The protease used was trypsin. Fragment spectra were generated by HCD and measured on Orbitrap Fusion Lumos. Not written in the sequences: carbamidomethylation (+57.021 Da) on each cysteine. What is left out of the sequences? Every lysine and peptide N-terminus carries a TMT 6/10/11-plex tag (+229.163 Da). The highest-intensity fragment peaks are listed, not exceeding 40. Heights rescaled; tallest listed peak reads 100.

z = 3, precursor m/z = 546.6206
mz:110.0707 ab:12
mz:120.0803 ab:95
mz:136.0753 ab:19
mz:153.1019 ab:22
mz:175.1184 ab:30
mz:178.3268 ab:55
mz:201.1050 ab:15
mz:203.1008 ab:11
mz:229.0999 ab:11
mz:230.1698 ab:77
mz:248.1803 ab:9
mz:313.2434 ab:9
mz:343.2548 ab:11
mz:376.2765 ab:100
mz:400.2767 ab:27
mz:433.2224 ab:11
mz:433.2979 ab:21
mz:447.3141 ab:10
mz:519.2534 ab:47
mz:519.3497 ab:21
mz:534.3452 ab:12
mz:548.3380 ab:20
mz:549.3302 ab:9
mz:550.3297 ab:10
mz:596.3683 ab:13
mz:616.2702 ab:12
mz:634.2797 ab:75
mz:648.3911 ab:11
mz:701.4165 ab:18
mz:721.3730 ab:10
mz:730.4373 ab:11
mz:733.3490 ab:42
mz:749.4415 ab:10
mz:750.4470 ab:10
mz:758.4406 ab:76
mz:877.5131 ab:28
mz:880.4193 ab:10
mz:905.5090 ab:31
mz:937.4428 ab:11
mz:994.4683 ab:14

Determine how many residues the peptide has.
Number of residues: 13.

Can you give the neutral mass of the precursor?
1636.840 Da, which is the difference m/z − 1.00728 multiplied by 3.

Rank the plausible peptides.
LGFPGGFVDTQDR, almost certain, 99%

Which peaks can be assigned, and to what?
{"Imm-F": 120.0803, "y(1)": 175.1184, "tag ion": 230.1698, "b(1)": 343.2548, "b(2)": 400.2767, "y(4)": 519.2534, "a(3)": 519.3497, "y(5)-H2O": 616.2702, "y(5)": 634.2797, "b(5)": 701.4165, "y(6)": 733.3490, "b(6)": 758.4406, "a(7)": 877.5131, "y(7)": 880.4193, "b(7)": 905.5090, "y(8)": 937.4428, "y(9)": 994.4683}

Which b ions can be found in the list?
b1, b2, b5, b6 and b7.

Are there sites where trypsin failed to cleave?
It has none.

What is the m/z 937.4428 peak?
m/z 937.4428 is assigned as y(8), that is, the last 8 residues (GFVDTQDR), charge 1+.